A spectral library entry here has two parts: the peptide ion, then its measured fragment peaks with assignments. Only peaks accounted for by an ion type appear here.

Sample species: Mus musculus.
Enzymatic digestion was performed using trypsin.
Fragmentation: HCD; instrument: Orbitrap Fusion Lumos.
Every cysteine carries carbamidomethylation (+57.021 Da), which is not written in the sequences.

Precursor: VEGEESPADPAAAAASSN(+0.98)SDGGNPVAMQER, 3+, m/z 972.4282
143.081	53	int AA
169.097	89	int PA
175.119	161	y1
187.072	64	int EG
201.123	88	a2
214.119	52	int AAA
229.118	130	b2
240.134	143	int PAA
284.124	172	int PAD
304.161	149	y2
311.171	119	int NPV
316.114	106	int EGE
355.161	52	int ADPA
371.156	87	int SPAD
382.209	98	int NPVA
415.182	88	b4
415.714	129	y7 2+
432.220	277	y3
445.158	48	int EGEE
453.247	77	int PAAAAA
523.250	77	int PADPAA
544.224	77	b5
563.260	383	y4
613.247	58	b6-H2O
631.255	122	b6
634.297	649	y5
731.811	51	y14 2+
733.365	84	y6
799.345	63	b8
830.419	999	y7
896.364	71	b9-H2O
914.373	313	b9
944.464	93	y8
1001.478	134	y9
1058.508	365	y10
1082.463	170	b11
1153.500	184	b12
1173.532	322	y11
1224.535	136	b13
1260.563	244	y12
1295.570	55	b14
1358.576	49	y13-NH3
1375.590	365	y13
1444.611	47	y14-H2O
1462.623	276	y14
1531.646	53	y15-H2O
1532.645	67	y15-H2O 13C
1549.655	282	y15
1620.692	121	y16
1691.731	65	y17
Match probability: 0.99

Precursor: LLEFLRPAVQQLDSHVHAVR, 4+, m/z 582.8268
110.071	399	H immonium
120.081	173	F immonium
143.118	179	int AV-CO
171.113	230	int AV
175.119	196	y1
199.181	919	a2
215.139	83	int LE-CO
227.176	363	b2
243.134	85	int LE
345.225	101	y3
403.225	231	y7 2+
482.283	350	y4
658.366	303	y17 3+
658.700	411	y17 3+ 13C
701.380	999	y18 3+
718.411	84	y6
739.075	254	y19 3+
739.409	413	y19 3+ 13C
778.920	78	y14 2+
779.422	82	y14 2+ 13C
805.442	138	y7
920.470	256	y8
1033.559	106	y9
Match probability: 0.99

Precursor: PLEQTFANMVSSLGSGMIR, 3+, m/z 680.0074
120.081	43	F immonium
173.129	44	int SL-CO
175.119	73	y1
183.149	38	a2
186.088	38	int AN
201.124	26	int SL
211.144	28	b2
271.177	23	y2-NH3
288.204	29	y2
340.187	45	b3
468.245	88	b4
476.265	105	y4
551.283	50	b5-H2O
563.298	154	y5
569.294	69	b5
602.309	30	y6-H2O
603.290	28	y6-NH3
620.319	999	y6
698.351	39	b6-H2O
716.362	99	b6
733.403	194	y7
769.390	21	b7-H2O
787.399	108	b7
802.424	20	y8-H2O
820.435	256	y8
883.431	85	b8-H2O
884.417	126	b8-NH3
889.456	60	y9-H2O
901.442	439	b8
907.467	906	y9
1006.536	154	y10
1014.472	44	b9-H2O
1015.458	84	b9-NH3
1032.482	299	b9
1131.554	30	b10
1287.601	27	b12-H2O
Match probability: 0.99